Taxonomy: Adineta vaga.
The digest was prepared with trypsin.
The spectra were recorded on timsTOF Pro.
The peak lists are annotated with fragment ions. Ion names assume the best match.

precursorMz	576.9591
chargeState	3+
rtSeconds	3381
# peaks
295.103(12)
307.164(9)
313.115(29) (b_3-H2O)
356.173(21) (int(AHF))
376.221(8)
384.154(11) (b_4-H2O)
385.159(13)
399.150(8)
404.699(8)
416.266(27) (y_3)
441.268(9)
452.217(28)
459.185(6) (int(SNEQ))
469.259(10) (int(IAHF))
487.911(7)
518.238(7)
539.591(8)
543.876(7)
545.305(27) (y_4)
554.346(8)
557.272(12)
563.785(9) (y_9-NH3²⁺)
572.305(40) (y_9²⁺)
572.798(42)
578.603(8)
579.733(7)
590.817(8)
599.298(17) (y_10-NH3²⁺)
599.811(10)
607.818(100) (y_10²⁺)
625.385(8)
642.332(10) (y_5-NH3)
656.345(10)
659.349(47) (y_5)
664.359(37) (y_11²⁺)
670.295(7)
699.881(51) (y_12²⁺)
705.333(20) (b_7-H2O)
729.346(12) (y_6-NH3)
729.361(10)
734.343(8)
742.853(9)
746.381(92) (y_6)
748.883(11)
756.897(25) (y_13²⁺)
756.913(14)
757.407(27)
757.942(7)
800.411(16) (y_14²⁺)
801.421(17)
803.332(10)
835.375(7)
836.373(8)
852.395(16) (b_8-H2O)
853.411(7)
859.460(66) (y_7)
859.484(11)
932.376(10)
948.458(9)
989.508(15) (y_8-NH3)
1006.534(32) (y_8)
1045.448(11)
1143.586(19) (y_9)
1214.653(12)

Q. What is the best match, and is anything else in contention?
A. ESNAIAHFLSNEQLR [confident]